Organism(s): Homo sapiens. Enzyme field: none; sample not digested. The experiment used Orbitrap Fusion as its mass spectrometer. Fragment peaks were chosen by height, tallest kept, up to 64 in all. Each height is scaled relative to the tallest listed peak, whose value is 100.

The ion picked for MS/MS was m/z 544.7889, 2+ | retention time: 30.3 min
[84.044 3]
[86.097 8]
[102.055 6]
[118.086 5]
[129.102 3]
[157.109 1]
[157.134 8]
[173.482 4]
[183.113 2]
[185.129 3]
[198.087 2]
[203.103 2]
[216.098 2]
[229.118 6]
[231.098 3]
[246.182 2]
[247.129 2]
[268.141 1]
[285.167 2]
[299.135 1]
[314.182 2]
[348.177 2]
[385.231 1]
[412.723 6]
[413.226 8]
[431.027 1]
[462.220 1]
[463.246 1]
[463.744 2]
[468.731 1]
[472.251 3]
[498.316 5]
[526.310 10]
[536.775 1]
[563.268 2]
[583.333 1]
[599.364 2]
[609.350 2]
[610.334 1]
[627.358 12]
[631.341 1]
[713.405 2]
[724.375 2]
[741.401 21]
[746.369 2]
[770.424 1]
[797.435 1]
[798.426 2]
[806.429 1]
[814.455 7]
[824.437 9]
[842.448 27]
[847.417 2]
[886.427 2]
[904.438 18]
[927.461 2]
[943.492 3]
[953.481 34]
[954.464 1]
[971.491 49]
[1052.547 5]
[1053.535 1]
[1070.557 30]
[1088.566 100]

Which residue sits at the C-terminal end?
Valine, V.

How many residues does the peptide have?
The peptide is 9 residues long.

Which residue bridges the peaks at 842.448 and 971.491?
Observed 129.043, residue mass 129.043, matched to glutamate (E).

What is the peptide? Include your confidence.
RQQLTNTEV
Est. probability: 99%

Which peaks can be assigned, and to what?
| m/z | ion |
|---|---|
| 84.04 | imm(E-H2O) |
| 86.10 | imm(L/I) |
| 102.06 | imm(E) |
| 118.09 | y1 |
| 198.09 | internal TN-H2O |
| 203.10 | internal TE-CO |
| 216.10 | internal TN |
| 229.12 | y2-H2O |
| 231.10 | internal TE |
| 247.13 | y2 |
| 268.14 | b2-NH3 |
| 285.17 | b2 |
| 314.18 | b5(2+) |
| 348.18 | y3 |
| 385.23 | a3 |
| 412.72 | b7-H2O(2+) |
| 413.23 | b3 |
| 462.22 | y4 |
| 498.32 | a4 |
| 526.31 | b4 |
| 563.27 | y5 |
| 599.36 | a5 |
| 609.35 | b5-H2O |
| 610.33 | b5-NH3 |
| 627.36 | b5 |
| 713.41 | a6 |
| 724.38 | b6-NH3 |
| 741.40 | b6 |
| 814.46 | a7 |
| 824.44 | b7-H2O |
| 842.45 | b7 |
| 943.49 | a8 |
| 953.48 | b8-H2O |
| 954.46 | b8-NH3 |
| 971.49 | b8 |
| 1088.57 | prec |
Probable co-eluting peptide: ALGTDAEGQKV, 2+, precursor 544.79. Ions: b2 185.13, y2 246.18, y6 631.34, y7 746.37, y8 847.42, y9 904.44